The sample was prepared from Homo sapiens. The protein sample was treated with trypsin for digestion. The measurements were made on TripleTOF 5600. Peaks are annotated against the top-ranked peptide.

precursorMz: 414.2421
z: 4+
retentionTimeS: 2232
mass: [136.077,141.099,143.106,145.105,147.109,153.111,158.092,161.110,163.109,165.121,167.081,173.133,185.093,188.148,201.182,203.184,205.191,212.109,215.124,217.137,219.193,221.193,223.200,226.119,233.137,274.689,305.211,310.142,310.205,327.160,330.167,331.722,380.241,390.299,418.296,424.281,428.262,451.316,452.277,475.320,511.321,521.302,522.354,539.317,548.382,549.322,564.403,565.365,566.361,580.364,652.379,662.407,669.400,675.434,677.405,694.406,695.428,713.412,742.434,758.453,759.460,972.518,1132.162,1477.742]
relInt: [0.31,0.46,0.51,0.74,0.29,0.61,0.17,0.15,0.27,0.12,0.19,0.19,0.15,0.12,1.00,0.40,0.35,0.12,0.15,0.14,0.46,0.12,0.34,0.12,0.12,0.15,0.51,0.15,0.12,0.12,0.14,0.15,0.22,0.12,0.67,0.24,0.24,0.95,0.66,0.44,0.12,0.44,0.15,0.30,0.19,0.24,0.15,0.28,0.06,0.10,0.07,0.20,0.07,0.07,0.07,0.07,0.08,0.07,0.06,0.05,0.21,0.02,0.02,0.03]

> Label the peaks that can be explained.
451.316: y(1) +K(+304.21), 565.365: y(2) +N, 662.407: y(3) +P, 759.460: y(4) +P, 380.241: y(4)(2+), 452.277: b(1) +(+304.21)-F, 539.317: b(2) +S, 742.434: y(4)-NH3, 549.322: y(7)-H2O(2+), 521.302: b(2)-H2O, 424.281: a(1), 511.321: a(2), 305.211: tag ion

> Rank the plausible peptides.
(+304.21)-FSLQDPPNK(+304.21)
Match confidence: 0.99

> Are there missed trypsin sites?
It has none.

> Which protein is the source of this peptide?
UDP-glucose 6-dehydrogenase (UGDH, O60701), residues 482 to 490.